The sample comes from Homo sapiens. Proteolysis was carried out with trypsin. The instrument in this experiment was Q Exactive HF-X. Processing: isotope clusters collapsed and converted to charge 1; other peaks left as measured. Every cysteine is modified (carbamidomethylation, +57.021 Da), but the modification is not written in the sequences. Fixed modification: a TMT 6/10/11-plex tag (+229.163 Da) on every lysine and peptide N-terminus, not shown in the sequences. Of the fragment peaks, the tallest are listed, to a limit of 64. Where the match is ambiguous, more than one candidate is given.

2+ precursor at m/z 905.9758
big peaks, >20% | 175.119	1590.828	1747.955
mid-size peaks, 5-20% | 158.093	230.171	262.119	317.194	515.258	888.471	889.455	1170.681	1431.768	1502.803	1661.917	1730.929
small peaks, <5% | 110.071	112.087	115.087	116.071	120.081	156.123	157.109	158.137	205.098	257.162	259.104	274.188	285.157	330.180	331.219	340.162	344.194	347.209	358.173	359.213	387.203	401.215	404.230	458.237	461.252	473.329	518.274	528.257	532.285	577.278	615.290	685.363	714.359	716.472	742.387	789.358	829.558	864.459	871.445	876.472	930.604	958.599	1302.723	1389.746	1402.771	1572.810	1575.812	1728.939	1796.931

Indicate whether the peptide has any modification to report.
Yes, this peptide has oxidation on M5.

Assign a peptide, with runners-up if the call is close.
EKLEM[+15.9949]EMEAAR, 98%

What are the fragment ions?
y1 at 175.119; intact tag at 230.171; y3 at 317.194; y1-NH3 at 158.093; b6-CH4SO at 1170.681; b4 at 958.599; y5 at 577.278; y7-CH4SO at 789.358; immonium R-NH3 at 112.087; b1 at 359.213; b2 at 716.472; a1 at 331.219; a4 at 930.604; b3 at 829.558; y1-H2O at 157.109